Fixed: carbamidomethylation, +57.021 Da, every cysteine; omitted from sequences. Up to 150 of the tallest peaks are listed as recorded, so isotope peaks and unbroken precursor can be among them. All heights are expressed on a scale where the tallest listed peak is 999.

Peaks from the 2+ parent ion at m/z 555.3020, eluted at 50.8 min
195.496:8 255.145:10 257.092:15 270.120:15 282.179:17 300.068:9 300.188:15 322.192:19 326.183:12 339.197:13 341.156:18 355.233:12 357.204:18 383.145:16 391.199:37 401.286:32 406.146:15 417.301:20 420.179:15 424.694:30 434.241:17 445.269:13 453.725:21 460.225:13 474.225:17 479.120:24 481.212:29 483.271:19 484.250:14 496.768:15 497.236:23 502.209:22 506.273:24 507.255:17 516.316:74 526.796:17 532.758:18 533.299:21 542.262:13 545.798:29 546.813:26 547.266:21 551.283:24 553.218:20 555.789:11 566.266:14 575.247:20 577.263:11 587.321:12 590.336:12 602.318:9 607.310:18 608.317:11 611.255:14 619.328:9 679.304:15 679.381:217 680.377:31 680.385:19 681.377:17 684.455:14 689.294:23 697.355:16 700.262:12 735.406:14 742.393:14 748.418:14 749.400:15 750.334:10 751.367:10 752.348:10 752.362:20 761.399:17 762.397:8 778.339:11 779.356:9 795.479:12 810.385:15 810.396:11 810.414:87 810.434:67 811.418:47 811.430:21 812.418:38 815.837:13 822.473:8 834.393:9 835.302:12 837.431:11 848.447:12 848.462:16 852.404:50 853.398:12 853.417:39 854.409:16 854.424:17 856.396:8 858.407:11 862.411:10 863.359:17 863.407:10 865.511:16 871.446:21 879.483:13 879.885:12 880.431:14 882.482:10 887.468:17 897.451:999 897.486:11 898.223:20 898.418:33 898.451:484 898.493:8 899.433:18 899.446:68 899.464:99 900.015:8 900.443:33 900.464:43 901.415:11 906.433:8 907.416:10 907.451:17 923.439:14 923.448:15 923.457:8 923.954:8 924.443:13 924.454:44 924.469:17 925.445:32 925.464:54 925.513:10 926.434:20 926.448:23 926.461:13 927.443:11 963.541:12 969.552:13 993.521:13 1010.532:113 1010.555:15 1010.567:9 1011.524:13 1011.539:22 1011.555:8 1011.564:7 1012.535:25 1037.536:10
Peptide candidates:
1. VISMYDIIR, almost certain
Calculated mass: 1108.5951 Da
Precursor mass error: -5.1 ppm
Intensity explained: 37%
Cleavages seen: 6 of 8
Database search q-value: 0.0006
Protein: Uncharacterized protein (NEF87_002801, A0ABY6HV94)
Taxon: Candidatus Lokiarchaeum
Observed mass: 1108.589 Da
Residues the ladder does not order: I7-R9
Ions assigned: 282.179 (b3-H2O), 300.188 (b3), 401.286 (y3), 496.768 (y8-H2O++), 516.316 (y4), 679.381 (y5), 680.385 (y5 M+1), 810.414 (y6), 811.418 (y6 M+1), 812.418 (y6 M+2), 880.431 (y7-NH3), 897.451 (y7), 993.521 (y8-NH3), 1010.532 (y8)

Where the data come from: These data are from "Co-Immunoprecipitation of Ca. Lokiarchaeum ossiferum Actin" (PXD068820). This one is from Candidatus Lokiarchaeum ossiferum. Experimental condition: material: formaldehyde-crosslinked cell lysate; treatment: IgG beads (control); extract: immunoprecipitation, on-bead digest. Proteins were proteolysed with trypsin. MS/MS acquired on timsTOF HT.